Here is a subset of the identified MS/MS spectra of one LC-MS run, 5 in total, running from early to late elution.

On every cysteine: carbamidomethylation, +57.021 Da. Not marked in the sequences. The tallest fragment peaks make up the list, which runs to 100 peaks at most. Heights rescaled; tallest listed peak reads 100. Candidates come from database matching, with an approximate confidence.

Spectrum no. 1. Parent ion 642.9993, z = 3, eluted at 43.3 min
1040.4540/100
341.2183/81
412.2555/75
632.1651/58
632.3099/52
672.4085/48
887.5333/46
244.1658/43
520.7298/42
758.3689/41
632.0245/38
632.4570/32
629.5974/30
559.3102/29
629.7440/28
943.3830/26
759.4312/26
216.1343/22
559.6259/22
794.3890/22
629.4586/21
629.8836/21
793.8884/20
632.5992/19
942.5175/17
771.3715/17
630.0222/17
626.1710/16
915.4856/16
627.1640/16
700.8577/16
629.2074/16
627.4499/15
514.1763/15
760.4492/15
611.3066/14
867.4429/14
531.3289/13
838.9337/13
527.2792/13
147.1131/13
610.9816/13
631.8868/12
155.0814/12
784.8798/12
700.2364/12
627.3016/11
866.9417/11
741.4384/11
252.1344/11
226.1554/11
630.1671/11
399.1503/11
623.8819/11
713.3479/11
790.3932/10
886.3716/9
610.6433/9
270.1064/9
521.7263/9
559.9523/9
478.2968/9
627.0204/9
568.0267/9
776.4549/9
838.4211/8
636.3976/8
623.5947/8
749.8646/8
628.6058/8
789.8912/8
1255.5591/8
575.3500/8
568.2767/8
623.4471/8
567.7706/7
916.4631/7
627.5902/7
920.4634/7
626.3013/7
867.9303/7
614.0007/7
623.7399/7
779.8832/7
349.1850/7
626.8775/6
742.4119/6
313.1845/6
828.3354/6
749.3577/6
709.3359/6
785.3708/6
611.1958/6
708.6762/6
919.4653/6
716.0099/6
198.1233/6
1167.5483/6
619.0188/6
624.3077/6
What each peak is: 147.1131 is y1 | 244.1658 is y2 | 341.2183 is y3 | 412.2555 is y4 | 527.2792 is y5 | 886.3716 is y8 | 1040.4540 is y10 | 520.7298 is y10^2 | 838.4211 is y16^2 | 866.9417 is y17^2 | 610.6433 is y18^3 | 252.1344 is b3 | 349.1850 is b4 | 672.4085 is b7 | 759.4312 is b8 | 887.5333 is b9 | 700.8577 is b14^2 | 758.3689 is b15^2 | 793.8884 is b16^2 | 226.1554 is y2-H2O | 741.4384 is b8-H2O | 749.3577 is b15-H2O^2 | 749.8646 is b15-NH3^2 | 784.8798 is b16-H2O^2 | 785.3708 is b16-NH3^2 | 155.0814 is internal-PG | 198.1233 is internal-SK-H2O | 216.1343 is internal-SK | 270.1064 is internal-PGD | 313.1845 is internal-SKP | 399.1503 is internal-PGDE | 514.1763 is internal-PGDED | 629.2074 is internal-PGDEDD | 610.9816 is y18^3 isotope | 794.3890 is b16^2 isotope | 867.4429 is y17^2 isotope
Suggested sequence: PPGPPLLSKPGDEDDAPPK
Reliability: 99%
Cleavages seen: 13 of 18 | Residues the ladder does not order: P5-L7, P10-G11, D12-D14

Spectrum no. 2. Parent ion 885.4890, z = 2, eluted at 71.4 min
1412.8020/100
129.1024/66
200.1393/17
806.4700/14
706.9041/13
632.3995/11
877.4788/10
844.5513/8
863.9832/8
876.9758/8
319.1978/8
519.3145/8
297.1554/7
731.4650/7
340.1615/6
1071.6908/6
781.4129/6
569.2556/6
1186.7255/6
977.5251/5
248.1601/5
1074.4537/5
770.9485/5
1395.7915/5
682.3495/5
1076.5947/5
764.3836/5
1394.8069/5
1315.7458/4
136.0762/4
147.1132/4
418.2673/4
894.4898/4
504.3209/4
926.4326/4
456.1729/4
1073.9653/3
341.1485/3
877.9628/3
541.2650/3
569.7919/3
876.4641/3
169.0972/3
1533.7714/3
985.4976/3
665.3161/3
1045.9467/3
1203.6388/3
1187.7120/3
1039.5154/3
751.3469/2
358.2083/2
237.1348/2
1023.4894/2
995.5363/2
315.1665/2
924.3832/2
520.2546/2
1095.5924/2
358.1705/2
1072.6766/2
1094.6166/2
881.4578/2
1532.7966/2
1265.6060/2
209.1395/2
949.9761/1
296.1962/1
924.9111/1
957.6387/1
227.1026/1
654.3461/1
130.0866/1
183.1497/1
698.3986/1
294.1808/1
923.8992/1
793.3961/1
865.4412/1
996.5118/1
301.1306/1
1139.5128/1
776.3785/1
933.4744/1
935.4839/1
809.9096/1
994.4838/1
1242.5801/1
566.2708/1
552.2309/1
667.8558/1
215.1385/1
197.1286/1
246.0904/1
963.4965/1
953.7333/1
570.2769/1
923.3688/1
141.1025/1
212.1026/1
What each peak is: 147.1132 is y1 | 248.1601 is y2 | 319.1978 is y3 | 418.2673 is y4 | 519.3145 is y5 | 632.3995 is y6 | 731.4650 is y7 | 844.5513 is y8 | 957.6387 is y9 | 1071.6908 is y10 | 1315.7458 is y12 | 1412.8020 is y13 | 706.9041 is y13^2 | 770.9485 is y14^2 | 806.4700 is y15^2 | 358.1705 is b3 | 926.4326 is b8 | 1039.5154 is b9 | 520.2546 is b9^2 | 569.7919 is b10^2 | 129.1024 is y1-H2O | 130.0866 is y1-NH3 | 1394.8069 is y13-H2O | 1395.7915 is y13-NH3 | 698.3986 is y13-NH3^2 | 340.1615 is b3-H2O | 341.1485 is b3-NH3 | 667.8558 is b12-H2O^2 | 876.9758 is parent-NH3^2 | 197.1286 is internal-LT-H2O | 200.1393 is internal-AK | 215.1385 is internal-LT | 227.1026 is internal-PE | 456.1729 is internal-PEDN | 569.2556 is internal-PEDNL | 877.4788 is parent-NH3^2 isotope
Suggested sequence: (carb)-DAKPEDNLLVLTVATK
Reliability: 99%
Cleavages seen: 14 of 15 | Residues the ladder does not order: E5-D6

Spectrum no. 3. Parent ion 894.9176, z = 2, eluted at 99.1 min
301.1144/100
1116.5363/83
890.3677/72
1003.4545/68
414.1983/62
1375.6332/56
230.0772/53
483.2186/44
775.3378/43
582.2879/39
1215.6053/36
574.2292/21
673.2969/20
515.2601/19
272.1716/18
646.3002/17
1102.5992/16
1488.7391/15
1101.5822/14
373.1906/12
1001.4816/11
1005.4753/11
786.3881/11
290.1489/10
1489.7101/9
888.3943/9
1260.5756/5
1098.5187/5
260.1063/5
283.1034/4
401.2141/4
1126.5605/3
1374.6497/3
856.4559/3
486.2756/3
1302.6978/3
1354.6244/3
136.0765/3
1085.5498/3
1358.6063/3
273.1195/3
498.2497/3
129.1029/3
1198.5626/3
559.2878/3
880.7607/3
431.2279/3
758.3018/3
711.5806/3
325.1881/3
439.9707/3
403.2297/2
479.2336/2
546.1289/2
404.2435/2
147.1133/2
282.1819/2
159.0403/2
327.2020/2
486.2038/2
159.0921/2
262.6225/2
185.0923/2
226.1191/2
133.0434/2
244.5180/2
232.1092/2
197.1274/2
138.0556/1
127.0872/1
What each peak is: 272.1716 is y2 | 401.2141 is y3 | 515.2601 is y4 | 646.3002 is y5 | 775.3378 is y6 | 890.3677 is y7 | 1003.4545 is y8 | 1116.5363 is y9 | 1215.6053 is y10 | 1375.6332 is y11 | 159.0403 is b1 | 230.0772 is b2 | 301.1144 is b3 | 414.1983 is b4 | 574.2292 is b5 | 673.2969 is b6 | 786.3881 is b7 | 1098.5187 is y9-H2O | 1358.6063 is y11-NH3 | 283.1034 is b3-H2O | 273.1195 is a3 | 232.1092 is internal-CV-CO | 260.1063 is internal-CV | 373.1906 is internal-LCV | 486.2756 is internal-LCVL | 133.0434 is immonium C(cam)
Suggested sequence: (carb)-DAALCVLIDEMNERP
Reliability: 99%
Cleavages seen: 13 of 14 | Residues the ladder does not order: R14-P15

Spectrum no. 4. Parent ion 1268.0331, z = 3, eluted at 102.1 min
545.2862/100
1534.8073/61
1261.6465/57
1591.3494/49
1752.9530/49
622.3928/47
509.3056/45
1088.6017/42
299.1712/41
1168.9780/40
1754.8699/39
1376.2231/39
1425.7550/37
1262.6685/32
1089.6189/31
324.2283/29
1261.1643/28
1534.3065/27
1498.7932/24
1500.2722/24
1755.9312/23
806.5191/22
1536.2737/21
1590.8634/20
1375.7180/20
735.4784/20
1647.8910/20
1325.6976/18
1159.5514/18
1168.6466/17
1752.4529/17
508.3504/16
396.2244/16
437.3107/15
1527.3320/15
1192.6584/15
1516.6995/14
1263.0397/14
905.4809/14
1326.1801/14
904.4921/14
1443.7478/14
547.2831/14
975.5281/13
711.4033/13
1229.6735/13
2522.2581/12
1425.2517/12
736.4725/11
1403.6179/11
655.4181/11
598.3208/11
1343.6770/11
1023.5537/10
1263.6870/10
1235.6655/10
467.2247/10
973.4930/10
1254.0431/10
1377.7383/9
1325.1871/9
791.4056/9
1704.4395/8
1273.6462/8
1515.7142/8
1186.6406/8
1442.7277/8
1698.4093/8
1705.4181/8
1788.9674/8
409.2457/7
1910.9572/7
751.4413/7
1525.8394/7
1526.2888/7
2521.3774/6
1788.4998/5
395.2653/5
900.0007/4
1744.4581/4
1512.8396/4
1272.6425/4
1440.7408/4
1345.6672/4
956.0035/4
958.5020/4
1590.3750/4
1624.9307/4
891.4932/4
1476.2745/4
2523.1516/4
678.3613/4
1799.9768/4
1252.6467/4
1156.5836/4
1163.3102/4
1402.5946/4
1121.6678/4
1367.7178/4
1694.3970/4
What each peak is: 409.2457 is y3 | 751.4413 is y6 | 1261.1643 is y22^2 | 1325.1871 is y23^2 | 1375.7180 is y24^2 | 1425.2517 is y25^2 | 1498.7932 is y26^2 | 1534.3065 is y27^2 | 1590.8634 is y28^2 | 1752.4529 is y31^2 | 1168.6466 is y31^3 | 299.1712 is b3 | 396.2244 is b4 | 509.3056 is b5 | 622.3928 is b6 | 735.4784 is b7 | 806.5191 is b8 | 1590.3750 is b29^2 | 1252.6467 is y22-NH3^2 | 324.2283 is internal-PLL | 395.2653 is internal-LAPL | 437.3107 is internal-PLLL | 508.3504 is internal-PLLLA | 655.4181 is internal-PLLLAF | 1168.9780 is y31^3 isotope | 1325.6976 is y23^2 isotope | 1376.2231 is y24^2 isotope | 1425.7550 is y25^2 isotope | 1534.8073 is y27^2 isotope | 1752.9530 is y31^2 isotope
Suggested sequence: (carb)-ALAPLLLAFVTKPNSALESCSFARHSLLQTLYKV
Reliability: 90%
Cleavages seen: 13 of 33 | Residues the ladder does not order: A1-A3, P13-L28, T30-L31, Y32-V34

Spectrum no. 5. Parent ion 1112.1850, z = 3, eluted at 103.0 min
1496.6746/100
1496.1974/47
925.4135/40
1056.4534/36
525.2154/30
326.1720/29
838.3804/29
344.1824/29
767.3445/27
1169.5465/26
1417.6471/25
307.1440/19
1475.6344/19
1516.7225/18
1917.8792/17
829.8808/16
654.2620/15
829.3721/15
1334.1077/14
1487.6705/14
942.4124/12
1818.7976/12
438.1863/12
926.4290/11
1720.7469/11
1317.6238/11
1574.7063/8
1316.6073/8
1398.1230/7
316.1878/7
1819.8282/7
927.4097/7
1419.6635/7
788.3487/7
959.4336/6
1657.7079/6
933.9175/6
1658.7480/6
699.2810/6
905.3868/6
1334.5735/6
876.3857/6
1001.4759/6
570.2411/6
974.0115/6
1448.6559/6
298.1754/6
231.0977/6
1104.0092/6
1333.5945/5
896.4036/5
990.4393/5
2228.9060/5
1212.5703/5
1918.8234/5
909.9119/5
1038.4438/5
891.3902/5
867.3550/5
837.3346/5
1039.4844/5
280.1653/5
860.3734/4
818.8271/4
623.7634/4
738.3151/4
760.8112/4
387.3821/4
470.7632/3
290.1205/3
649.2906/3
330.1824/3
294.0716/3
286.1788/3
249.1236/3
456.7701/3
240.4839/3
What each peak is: 307.1440 is y2 | 438.1863 is y3 | 525.2154 is y4 | 654.2620 is y5 | 767.3445 is y6 | 838.3804 is y7 | 925.4135 is y8 | 1056.4534 is y9 | 1169.5465 is y10 | 1316.6073 is y11 | 1417.6471 is y12 | 1516.7225 is y13 | 1333.5945 is y23^2 | 1398.1230 is y24^2 | 231.0977 is b2 | 344.1824 is b3 | 860.3734 is b15^2 | 1818.7976 is b16 | 909.9119 is b16^2 | 1917.8792 is b17 | 959.4336 is b17^2 | 290.1205 is y2-NH3 | 1038.4438 is y9-H2O | 1487.6705 is y26-NH3^2 | 326.1720 is b3-H2O | 316.1878 is a3 | 249.1236 is internal-TF | 330.1824 is internal-MVV | 570.2411 is internal-PVEDE | 699.2810 is internal-PVEDEE | 1334.1077 is y23^2 isotope
Suggested sequence: (ac)-STLPVEDEESSESRMVVTFLMSALESMCK
Reliability: 99%
Cleavages seen: 17 of 28 | Residues the ladder does not order: S1-T2, P4-V5, D7-M15, C28-K29

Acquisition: Sample from Homo sapiens. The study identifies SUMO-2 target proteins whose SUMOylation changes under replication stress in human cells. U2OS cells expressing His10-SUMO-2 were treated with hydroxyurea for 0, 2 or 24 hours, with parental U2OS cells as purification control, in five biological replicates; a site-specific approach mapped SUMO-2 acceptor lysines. Sample conditions: strain: U2OS; treatment: hydroxyurea; time: 24 h; extract: His10-SUMO-2 conjugate purification (denaturing). Precursors were fragmented using HCD.